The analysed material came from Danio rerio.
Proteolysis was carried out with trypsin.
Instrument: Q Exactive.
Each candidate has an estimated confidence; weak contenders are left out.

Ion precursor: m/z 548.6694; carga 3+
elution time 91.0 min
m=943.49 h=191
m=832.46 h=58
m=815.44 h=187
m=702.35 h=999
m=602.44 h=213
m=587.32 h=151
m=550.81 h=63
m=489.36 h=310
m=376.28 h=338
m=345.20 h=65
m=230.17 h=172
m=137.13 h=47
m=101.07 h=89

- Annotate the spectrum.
  b4 702.35 | y1 376.28 | y2 489.36 | y3 602.44 | b6 943.49 | b5 815.44 | intact tag 230.17 | b3 587.32 | imm. Q 101.07 | b1 345.20

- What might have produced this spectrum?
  {"[+229.1629]-DLEDLQVLIK[+229.1629]": 0.99}

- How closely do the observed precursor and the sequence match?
  The expected m/z is 548.6710, making the error -2.9 ppm.

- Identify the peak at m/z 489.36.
  That's y2 at m/z 489.36, in other words the last 2 residues (IK), charge 1+.

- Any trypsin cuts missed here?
  Count: 0.

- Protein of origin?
  Aconitate hydratase, mitochondrial (aco2, Q6PEI6), residues 580 to 589.